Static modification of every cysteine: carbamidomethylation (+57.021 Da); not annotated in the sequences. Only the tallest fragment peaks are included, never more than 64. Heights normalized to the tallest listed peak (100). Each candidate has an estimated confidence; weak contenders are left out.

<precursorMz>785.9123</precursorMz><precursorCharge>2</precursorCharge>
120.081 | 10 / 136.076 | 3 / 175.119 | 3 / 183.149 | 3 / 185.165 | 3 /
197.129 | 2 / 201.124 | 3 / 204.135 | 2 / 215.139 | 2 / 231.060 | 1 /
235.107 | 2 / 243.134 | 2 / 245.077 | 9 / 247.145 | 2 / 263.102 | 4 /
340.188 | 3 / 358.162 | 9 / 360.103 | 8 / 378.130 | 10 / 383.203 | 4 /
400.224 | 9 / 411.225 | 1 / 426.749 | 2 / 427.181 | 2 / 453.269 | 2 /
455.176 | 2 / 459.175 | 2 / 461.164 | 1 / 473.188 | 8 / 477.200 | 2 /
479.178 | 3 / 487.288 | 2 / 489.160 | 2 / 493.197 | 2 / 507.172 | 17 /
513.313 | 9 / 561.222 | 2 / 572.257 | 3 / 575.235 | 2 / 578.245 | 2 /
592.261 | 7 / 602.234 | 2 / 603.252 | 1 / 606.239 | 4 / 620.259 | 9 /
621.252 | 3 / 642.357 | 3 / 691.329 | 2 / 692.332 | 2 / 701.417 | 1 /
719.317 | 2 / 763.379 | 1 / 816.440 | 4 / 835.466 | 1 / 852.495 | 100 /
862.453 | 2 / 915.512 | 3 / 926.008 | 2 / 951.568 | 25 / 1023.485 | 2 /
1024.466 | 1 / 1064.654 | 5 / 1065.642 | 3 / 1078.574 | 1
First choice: FDDEIVPIEIPQR (confident)
PTMs: none | Monoisotopic mass: 1569.8039 Da | Mass error: +3.9 ppm | Share of listed intensity explained: 80% | Cleavages seen: 9 of 12 | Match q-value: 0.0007 | Source protein: Acetyl-CoA C-acetyltransferase family protein (C7S16_0894, A0AAW9D645) | Position in protein: 195-207 | Stretches of unproven order: F1-D2, P7-I8, P11-Q12
Fragment assignments:
| m/z | ion |
|---|---|
| 175.12 | y1 |
| 400.22 | y3 |
| 513.31 | y4 |
| 642.36 | y5 |
| 852.50 | y7 |
| 426.75 | y7^2 |
| 951.57 | y8 |
| 1064.65 | y9 |
| 263.10 | b2 |
| 378.13 | b3 |
| 507.17 | b4 |
| 620.26 | b5 |
| 719.32 | b6 |
| 383.20 | y3-17 |
| 835.47 | y7-17 |
| 489.16 | b4-18 |
| 235.11 | a2 |
| 479.18 | a4 |
| 592.26 | a5 |
| 691.33 | a6 |
| 197.13 | internal VP |
| 215.14 | internal EI-28 |
| 231.06 | internal DD |
| 243.13 | internal EI |
| 245.08 | internal DE |
| 340.19 | internal PIE |
| 358.16 | internal DEI |
| 360.10 | internal DDE |
| 453.27 | internal PIEI |
| 473.19 | internal DDEI |
| 120.08 | imm. F |

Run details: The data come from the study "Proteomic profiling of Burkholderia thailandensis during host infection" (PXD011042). Species listed for the study: Homo sapiens and Burkholderia thailandensis. The sample: extract: total lysate (input); fraction: gel band 9. Enzyme used for proteolysis: trypsin. Acquisition was done on Q Exactive.